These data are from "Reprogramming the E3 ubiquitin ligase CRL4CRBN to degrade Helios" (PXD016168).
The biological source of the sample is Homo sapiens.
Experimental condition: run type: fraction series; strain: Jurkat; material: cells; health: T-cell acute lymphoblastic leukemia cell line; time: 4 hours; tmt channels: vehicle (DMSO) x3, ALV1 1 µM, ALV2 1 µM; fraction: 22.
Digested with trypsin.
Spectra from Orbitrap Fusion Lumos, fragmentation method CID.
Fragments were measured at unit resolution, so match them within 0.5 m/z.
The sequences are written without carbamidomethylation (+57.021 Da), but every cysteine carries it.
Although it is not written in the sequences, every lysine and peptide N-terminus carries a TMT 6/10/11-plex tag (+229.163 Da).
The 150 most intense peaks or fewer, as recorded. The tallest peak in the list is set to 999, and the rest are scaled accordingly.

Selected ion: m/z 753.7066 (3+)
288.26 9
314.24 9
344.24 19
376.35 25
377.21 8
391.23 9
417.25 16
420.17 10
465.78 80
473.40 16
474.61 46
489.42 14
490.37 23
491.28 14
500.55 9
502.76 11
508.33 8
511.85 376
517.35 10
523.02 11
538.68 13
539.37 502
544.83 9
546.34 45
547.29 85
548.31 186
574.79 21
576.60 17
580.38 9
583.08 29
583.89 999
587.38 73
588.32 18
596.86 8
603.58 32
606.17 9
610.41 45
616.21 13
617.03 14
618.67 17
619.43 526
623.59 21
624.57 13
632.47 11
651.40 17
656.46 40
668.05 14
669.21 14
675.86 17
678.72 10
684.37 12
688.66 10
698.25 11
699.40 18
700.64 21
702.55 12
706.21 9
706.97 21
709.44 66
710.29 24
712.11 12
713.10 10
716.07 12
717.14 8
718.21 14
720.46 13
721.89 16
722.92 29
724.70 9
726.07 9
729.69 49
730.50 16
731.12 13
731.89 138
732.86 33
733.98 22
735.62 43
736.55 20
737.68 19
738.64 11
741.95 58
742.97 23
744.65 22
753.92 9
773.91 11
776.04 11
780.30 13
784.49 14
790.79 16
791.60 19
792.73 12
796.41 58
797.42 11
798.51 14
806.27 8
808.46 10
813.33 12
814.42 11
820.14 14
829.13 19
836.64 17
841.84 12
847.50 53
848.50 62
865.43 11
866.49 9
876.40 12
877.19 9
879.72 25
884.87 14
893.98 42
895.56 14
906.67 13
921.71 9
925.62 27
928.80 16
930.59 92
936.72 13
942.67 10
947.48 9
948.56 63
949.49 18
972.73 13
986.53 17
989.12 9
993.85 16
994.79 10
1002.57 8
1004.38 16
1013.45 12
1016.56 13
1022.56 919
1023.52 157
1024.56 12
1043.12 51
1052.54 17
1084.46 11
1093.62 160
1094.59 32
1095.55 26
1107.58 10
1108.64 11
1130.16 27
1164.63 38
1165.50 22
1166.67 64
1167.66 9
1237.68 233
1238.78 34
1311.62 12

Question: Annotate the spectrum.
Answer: 546.34 y4; 709.44 y5; 796.41 y6; 925.62 y7; 1022.56 y8; 511.85 y8++; 1093.62 y9; 547.29 y9++; 1164.63 y10; 583.08 y10++; 706.97 y12++; 587.38 b3; 847.50 b5; 948.56 b6; 548.31 b7++; 1166.67 b8; 583.89 b8++; 1237.68 b9; 619.43 b9++; 731.89 b11++; 1043.12 b16++; 930.59 b6-H2O; 610.41 b9-H2O++; 848.50 b13-H2O++; 588.32 b3 isotope; 710.29 y5 isotope; 797.42 y6 isotope; 949.49 b6 isotope; 1023.52 y8 isotope; 1094.59 y9 isotope; 1165.50 y10 isotope; 1167.66 b8 isotope; 1238.78 b9 isotope

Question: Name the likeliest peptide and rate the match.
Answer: DELPYTFAAPESYEELR
Estimated confidence: 99%

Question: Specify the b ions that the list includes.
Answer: b3, b5, b6, b7, b8, b9, b11 and b16.